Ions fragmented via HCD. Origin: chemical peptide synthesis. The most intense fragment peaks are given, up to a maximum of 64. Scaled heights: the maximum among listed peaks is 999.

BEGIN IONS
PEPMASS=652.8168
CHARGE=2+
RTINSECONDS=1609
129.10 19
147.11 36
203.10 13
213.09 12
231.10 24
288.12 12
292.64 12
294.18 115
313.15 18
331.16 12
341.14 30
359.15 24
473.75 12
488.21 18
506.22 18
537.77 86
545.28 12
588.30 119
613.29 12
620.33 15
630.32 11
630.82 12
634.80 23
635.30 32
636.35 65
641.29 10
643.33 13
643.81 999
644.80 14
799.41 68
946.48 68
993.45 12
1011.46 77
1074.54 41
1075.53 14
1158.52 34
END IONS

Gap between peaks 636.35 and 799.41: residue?
The observed gap, 163.06, agrees with the residue mass of tyrosine (Y), 163.06.

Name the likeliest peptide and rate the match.
ETGAFYGREFK (99%)

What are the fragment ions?
129.10 y1-H2O | 147.11 y1 | 203.10 a2 | 213.09 b2-H2O | 231.10 b2 | 288.12 b3 | 294.18 y2 | 331.16 a4 | 341.14 b4-H2O | 359.15 b4 | 473.75 y7²⁺ | 488.21 b5-H2O | 506.22 b5 | 537.77 y9²⁺ | 588.30 y10²⁺ | 636.35 y5 | 643.81 p-H2O²⁺ | 799.41 y6 | 946.48 y7 | 993.45 b9-H2O | 1011.46 b9 | 1074.54 y9 | 1158.52 b10

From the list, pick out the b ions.
b2, b3, b4, b5, b9 and b10.

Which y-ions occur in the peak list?
y1, y2, y5, y6, y7, y9 and y10.